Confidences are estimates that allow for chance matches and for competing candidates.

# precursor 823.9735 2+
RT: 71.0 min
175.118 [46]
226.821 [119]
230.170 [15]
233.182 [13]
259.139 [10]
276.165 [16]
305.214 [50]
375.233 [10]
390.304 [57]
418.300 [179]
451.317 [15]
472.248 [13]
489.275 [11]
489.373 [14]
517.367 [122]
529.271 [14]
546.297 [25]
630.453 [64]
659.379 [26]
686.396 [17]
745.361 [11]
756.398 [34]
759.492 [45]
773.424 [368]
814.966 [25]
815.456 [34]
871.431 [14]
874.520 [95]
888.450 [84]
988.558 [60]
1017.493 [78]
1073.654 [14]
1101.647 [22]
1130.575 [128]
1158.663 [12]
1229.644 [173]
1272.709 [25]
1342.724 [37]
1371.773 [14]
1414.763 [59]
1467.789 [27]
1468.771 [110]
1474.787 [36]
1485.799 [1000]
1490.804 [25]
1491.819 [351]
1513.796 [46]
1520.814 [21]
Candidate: [TMTpro]-LVIEDNLGNVTR (confidence 99%)
Modifications: a TMTpro tag on the N-terminus
Molecular formula: C65[13C]7H124N18[15N]2O23
Calculated mass: 1645.9324 Da
Precursor error: +0.0 ppm
Bonds covered: 11 of 11
Protein: Hypothetical abductin-like protein (Bd2372, Q6MKL6)
Location: 5-16
Observed mass: 1645.932 Da
Peak assignments:
| m/z | ion |
|---|---|
| 175.118 | y1 |
| 259.139 | y2-NH3 |
| 276.165 | y2 |
| 305.214 | whole tag |
| 375.233 | y3 |
| 390.304 | a1 |
| 418.300 | b1 |
| 472.248 | y4-NH3 |
| 489.275 | y4 |
| 489.373 | a2 |
| 517.367 | b2 |
| 529.271 | y5-NH3 |
| 546.297 | y5 |
| 630.453 | b3 |
| 659.379 | y6 |
| 756.398 | y7-NH3 |
| 759.492 | b4 |
| 773.424 | y7 |
| 814.966 | precursor-H2O++ |
| 815.456 | precursor-NH3++ |
| 871.431 | y8-NH3 |
| 874.520 | b5 |
| 888.450 | y8 |
| 988.558 | b6 |
| 1017.493 | y9 |
| 1073.654 | a7 |
| 1101.647 | b7 |
| 1130.575 | y10 |
| 1158.663 | b8 |
| 1229.644 | y11 |
| 1272.709 | b9 |
| 1371.773 | b10 |

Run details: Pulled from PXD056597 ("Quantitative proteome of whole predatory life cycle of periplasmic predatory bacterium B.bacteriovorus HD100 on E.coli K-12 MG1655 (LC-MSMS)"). Derived from Bdellovibrio bacteriovorus HD100. Sample details: strain: HD100 and K-12 MG1655; material: cell pellet; genotype: wild type; medium: Ca/HEPES buffer. Digestion: trypsin. MS instrument: Orbitrap Fusion Lumos.